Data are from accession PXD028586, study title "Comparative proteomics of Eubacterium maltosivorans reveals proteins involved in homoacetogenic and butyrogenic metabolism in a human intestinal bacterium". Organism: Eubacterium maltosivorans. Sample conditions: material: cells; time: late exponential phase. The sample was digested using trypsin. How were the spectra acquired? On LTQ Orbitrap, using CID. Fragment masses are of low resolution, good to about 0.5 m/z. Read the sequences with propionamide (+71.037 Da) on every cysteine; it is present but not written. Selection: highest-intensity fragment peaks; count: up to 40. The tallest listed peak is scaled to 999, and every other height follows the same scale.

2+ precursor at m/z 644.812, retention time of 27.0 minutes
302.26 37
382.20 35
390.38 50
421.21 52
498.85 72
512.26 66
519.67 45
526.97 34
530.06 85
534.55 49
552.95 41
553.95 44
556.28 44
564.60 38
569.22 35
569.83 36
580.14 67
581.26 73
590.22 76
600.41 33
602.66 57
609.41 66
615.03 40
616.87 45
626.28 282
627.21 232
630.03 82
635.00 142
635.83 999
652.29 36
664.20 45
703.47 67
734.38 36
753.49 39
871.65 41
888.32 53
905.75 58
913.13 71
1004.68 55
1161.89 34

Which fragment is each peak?
| m/z | ion |
|---|---|
| 390.38 | y4 |
| 703.47 | y7 +LAE |
| 1004.68 | y10 +GDE |
| 569.22 | b6-NH3 |
| 753.49 | b8-NH3 |
| 871.65 | a9 |
| 635.83 | prec-H2O++ |

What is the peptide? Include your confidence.
QGVGDELAEGSAR
Chance of being right: 99%